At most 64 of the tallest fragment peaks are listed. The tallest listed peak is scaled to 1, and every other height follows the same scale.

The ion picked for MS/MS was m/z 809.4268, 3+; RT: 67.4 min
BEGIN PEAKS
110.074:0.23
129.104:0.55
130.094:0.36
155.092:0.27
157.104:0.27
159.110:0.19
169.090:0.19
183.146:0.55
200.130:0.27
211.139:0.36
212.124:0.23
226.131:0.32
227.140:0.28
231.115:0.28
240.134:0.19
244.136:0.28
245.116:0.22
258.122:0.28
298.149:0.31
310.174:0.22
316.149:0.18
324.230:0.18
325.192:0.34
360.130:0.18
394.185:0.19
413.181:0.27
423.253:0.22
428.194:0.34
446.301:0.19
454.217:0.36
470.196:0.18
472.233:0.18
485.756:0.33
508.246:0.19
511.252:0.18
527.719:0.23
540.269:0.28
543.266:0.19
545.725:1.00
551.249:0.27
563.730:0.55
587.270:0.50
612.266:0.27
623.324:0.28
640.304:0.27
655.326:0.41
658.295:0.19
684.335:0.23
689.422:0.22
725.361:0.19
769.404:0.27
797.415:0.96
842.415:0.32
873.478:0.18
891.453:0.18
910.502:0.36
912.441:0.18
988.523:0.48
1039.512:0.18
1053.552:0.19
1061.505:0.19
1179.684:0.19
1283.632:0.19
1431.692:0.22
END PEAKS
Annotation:
129.10 → y1-H2O
244.14 → b2
446.30 → y4
470.20 → b4-H2O
485.76 → y9-H2O++
587.27 → b5
684.34 → b6
689.42 → y6
797.42 → b7
873.48 → y8-H2O
910.50 → b8
988.52 → y9
Sequence: KDDEVPLIVSEVNPSDKDSLVK (very likely)
Mods: none; Chemical formula: C105H176N26O39; Theoretical neutral mass: 2425.2588 Da; Matched intensity: 24%; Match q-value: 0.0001; Order not shown by the fragments: K1-D2, D3-V5, V9-N13, P14-D16, K17-D18, S19-K22

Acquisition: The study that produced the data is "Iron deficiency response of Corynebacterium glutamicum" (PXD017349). The sample derives from Corynebacterium glutamicum ATCC 13032. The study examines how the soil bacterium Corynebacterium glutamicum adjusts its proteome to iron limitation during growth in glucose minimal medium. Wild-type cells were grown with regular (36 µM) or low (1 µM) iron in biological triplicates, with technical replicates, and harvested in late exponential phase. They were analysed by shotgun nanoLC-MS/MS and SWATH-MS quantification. Recorded for this sample: strain: ATCC 13032; genotype: wild type; material: cells; medium: glucose minimal medium; time: late exponential phase; treatment: regular iron; dose: 36 µM iron. Digest: trypsin. Recorded on TripleTOF 6600.